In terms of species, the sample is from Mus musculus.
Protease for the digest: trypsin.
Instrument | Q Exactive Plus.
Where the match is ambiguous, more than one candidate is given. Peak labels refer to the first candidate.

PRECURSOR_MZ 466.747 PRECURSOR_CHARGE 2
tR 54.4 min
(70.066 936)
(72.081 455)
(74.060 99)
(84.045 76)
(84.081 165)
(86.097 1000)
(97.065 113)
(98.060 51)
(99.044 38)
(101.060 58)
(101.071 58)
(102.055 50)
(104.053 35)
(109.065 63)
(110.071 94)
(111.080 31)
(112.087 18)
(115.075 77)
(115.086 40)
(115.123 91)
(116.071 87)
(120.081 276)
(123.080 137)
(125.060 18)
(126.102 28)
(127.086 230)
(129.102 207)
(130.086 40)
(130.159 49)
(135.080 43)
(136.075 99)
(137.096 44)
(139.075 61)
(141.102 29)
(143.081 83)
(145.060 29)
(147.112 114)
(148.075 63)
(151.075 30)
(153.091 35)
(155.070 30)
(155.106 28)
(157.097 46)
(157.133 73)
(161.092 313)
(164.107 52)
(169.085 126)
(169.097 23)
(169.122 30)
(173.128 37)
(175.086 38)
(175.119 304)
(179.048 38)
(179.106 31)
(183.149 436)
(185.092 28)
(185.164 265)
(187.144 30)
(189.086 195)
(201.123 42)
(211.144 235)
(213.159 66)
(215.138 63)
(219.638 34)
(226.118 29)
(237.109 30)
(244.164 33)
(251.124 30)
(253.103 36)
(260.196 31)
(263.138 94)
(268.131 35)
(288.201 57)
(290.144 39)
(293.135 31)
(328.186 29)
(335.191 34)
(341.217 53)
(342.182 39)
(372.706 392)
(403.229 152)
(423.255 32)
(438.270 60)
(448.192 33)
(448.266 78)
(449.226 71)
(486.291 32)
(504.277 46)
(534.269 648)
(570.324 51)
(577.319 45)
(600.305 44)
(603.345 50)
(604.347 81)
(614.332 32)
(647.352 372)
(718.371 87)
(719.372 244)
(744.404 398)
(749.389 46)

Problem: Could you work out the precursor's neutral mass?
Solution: 931.479 Da, found by subtracting 1.00728 from the m/z and multiplying the difference by 2.

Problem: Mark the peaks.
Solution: 70.066: imm. P | 74.060: a(1) | 86.097: imm. L/I | 104.053: imm. M | 112.087: imm. R-NH3 | 157.097: int. SP-CO | 161.092: a(2) | 175.119: y(1) | 183.149: int. PL-CO | 185.092: int. SP | 189.086: b(2) | 211.144: int. PL | 268.131: b(3)-H2O | 290.144: y(2) | 342.182: int. PLM | 372.706: y(6)²⁺ | 403.229: y(3) | 534.269: y(4) | 647.352: y(5) | 744.404: y(6)

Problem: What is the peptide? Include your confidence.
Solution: TSPLMLDR - firm, 99%

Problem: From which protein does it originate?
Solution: Serine/arginine repetitive matrix protein 2 (Srrm2, Q8BTI8), residues 2350 to 2357.